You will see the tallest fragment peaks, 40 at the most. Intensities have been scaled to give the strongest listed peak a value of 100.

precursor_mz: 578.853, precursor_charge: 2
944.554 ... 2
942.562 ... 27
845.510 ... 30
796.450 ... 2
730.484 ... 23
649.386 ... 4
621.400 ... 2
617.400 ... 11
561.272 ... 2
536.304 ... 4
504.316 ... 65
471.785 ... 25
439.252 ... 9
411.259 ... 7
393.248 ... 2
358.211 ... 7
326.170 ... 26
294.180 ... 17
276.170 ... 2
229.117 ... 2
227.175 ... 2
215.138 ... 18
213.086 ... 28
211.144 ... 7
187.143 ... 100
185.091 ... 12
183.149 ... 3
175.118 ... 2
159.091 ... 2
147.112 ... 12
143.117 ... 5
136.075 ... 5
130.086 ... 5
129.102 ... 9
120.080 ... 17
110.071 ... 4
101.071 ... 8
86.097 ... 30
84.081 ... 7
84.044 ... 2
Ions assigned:
| m/z | ion |
|---|---|
| 147.112 | y1 |
| 294.180 | y2 |
| 504.316 | y4 |
| 617.400 | y5 |
| 730.484 | y6 |
| 845.510 | y7 |
| 942.562 | y8 |
| 471.785 | y8(2+) |
| 215.138 | b2 |
| 129.102 | y1-18 |
| 130.086 | y1-17 |
| 276.170 | y2-18 |
| 187.143 | a2 |
| 183.149 | internal-LP-28 |
| 185.091 | internal-PD-28 |
| 211.144 | internal-LP |
| 213.086 | internal-PD |
| 227.175 | internal-LL |
| 229.117 | internal-DL |
| 326.170 | internal-LPD |
| 358.211 | internal-PLF |
| 439.252 | internal-LPDL |
| 536.304 | internal-PDLLP |
| 649.386 | internal-PDLLPL |
| 84.081 | Imm-K-17 |
| 86.097 | Imm-L/I |
| 120.080 | Imm-F |
Match: TLPDLLPLFK
Conf.: confident
Modified residues: none
Matched intensity: 92%
Backbone bonds with an ion: 7 of 9
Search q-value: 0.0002
Measured neutral mass: 1155.691 Da

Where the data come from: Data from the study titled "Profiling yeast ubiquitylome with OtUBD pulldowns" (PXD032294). organism=Saccharomyces cerevisiae. The sample: material: whole cell lysate, affinity pulldown eluate; medium: YPD; time: mid-exponential phase. For digestion, trypsin was used. Source instrument: Q Exactive.